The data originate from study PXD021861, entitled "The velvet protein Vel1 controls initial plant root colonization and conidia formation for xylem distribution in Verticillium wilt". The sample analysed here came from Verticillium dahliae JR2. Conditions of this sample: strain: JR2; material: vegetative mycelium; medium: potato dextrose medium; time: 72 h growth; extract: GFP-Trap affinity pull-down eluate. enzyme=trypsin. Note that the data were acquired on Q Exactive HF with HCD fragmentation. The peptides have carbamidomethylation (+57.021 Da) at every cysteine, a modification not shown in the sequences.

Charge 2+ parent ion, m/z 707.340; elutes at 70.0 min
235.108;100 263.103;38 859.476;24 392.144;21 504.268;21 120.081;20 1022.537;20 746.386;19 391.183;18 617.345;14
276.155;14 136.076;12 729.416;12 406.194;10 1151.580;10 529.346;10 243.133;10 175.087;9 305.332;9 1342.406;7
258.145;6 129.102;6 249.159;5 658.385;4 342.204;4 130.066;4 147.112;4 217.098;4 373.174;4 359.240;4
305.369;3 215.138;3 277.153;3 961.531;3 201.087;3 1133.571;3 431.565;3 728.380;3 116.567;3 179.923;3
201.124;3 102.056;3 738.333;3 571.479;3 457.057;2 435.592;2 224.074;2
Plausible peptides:
#1 DFEYLEILDEK (prob. 0.90)
Mods: none | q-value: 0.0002 | Precursor neutral mass: 1412.665 Da | Order taken from the database: D1-F2
Peak identities: 102.056: immonium E, 120.081: immonium F, 129.102: y1-H2O, 136.076: immonium Y, 147.112: y1, 215.138: internal LE-CO, 235.108: a2, 243.133: internal LE, 249.159: internal YL-CO, 258.145: y2-H2O, 263.103: b2, 276.155: y2, 277.153: internal YL, 342.204: internal ILD, 373.174: y3-H2O, 391.183: y3, 392.144: b3, 406.194: internal EYL, 504.268: y4, 617.345: y5, 728.380: y6-H2O, 746.386: y6, 859.476: y7, 1022.537: y8, 1133.571: y9-H2O, 1151.580: y9